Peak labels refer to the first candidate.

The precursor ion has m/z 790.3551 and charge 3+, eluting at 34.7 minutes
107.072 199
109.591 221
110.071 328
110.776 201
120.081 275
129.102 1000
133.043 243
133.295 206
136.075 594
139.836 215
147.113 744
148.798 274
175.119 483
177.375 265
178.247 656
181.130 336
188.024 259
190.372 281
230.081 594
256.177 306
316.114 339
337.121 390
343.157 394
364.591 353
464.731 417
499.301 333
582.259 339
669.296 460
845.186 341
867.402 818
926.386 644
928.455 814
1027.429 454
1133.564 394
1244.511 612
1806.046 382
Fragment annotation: y1-H2O 129.102, y8 867.402, b8 928.455, y1 147.113, y6 669.296, y9 1027.429, b8^2 464.731, int. AED 316.114, b2 256.177, b2-NH3^2 120.081, imm. C(cam) 133.043
Rank 1: VRPVM(ox)DVDVAEDC(cam)PTC(cam)FGTGK [0.90]
Share of listed intensity explained: 39%
Bonds covered: 6 of 20
Measured neutral mass: 2368.043 Da
Residues the ladder does not order: V1-R2, P3-D8, V9-D12, P14-T15, C16-G20

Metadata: Species sampled: Prevotella intermedia ATCC 25611 = DSM 20706. Sample details: strain: ATCC 25611. The protein sample was treated with trypsin for digestion. MS used: Orbitrap Fusion Lumos.